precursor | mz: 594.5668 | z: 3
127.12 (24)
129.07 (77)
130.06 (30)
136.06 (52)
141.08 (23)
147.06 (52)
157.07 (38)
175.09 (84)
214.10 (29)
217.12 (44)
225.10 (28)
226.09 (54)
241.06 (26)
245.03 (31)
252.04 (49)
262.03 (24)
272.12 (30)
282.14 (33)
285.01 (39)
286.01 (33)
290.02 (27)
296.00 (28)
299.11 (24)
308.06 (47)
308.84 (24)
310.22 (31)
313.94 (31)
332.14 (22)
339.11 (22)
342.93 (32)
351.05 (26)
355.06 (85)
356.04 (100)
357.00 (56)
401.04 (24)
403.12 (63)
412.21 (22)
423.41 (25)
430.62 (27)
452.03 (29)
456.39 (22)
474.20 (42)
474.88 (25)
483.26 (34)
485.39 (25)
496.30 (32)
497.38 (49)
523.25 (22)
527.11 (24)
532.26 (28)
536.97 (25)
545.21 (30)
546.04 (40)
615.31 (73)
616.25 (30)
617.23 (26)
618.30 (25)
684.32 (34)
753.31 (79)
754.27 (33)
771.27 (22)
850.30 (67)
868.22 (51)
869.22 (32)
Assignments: a2 = 147.06 | y1-18 or b2-18 = 157.07 | y1 or b2 = 175.09 | a3 = 262.03 | b3-18 or y2-18 = 272.12 | b3 or y2 = 290.02 | b4-18 = 401.04 | y3 = 403.12 | y8-18(2+) = 474.88 | y9(2+) = 532.26 | y5 = 615.31 | y5 iso1 = 616.25 | y6-98 = 684.32 | y7-98 = 771.27
Sequence: SSDEENGPPSS(ph)PDLDR
Est. probability: 70%
Not ruled out: SS(ph)DEENGPPSSPDLDR, probability 15%; S(ph)SDEENGPPSSPDLDR, probability 10%; SSDEENGPPS(ph)SPDLDR, probability 5%
From protein: Proline-rich AKT1 substrate 1 (Akt1s1, Q9D1F4)
Location: 203-218
Organism: Mus musculus
Neutral mass: 1780.679 Da

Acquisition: The sample was sourced from Mus musculus. Sample details: material: endothelial cells; extract: phosphopeptide enrichment, TiO2. Run on Orbitrap Fusion Lumos. Low-resolution MS/MS; allow 0.5 m/z on fragment masses.